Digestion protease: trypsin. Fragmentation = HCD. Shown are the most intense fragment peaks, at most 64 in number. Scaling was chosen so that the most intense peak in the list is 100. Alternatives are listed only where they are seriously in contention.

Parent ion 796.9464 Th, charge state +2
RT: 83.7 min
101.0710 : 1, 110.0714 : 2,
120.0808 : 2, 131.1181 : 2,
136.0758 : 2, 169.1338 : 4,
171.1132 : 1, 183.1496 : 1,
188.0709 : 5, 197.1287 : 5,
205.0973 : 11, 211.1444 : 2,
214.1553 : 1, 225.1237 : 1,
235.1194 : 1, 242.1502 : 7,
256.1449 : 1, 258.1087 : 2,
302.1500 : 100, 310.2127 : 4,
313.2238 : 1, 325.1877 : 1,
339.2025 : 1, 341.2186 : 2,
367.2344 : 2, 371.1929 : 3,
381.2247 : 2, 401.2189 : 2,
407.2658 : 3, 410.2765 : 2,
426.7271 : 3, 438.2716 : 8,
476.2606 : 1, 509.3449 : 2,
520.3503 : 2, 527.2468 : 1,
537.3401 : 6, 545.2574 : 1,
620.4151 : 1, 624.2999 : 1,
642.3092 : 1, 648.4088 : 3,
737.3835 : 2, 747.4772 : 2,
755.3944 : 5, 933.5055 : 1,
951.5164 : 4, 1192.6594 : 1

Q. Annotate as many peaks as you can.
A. {"101.0710": "imm Q", "169.1338": "internal PV-CO", "171.1132": "internal LG", "183.1496": "internal PL-CO", "197.1287": "internal PV", "205.0973": "y1", "211.1444": "internal PL", "214.1553": "a2", "225.1237": "b2-NH3", "242.1502": "b2", "258.1087": "internal QE", "302.1500": "y2", "310.2127": "internal LPV", "325.1877": "internal GAVP", "341.2186": "internal VLGA", "367.2344": "internal PVLG", "371.1929": "b3", "401.2189": "y3", "407.2658": "internal PLPV", "438.2716": "internal PVLGA", "520.3503": "internal PLPVL", "527.2468": "b5-H2O", "537.3401": "internal PVLGAV", "545.2574": "b5", "624.2999": "b6-H2O", "642.3092": "b6", "737.3835": "b7-H2O", "755.3944": "b7", "933.5055": "b9-H2O", "951.5164": "b9", "1192.6594": "b12"}

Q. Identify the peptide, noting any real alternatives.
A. LQESSPLPVLGAVPW 90%

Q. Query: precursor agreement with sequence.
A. The error is +10.8 ppm, given a calculated m/z of 796.9378.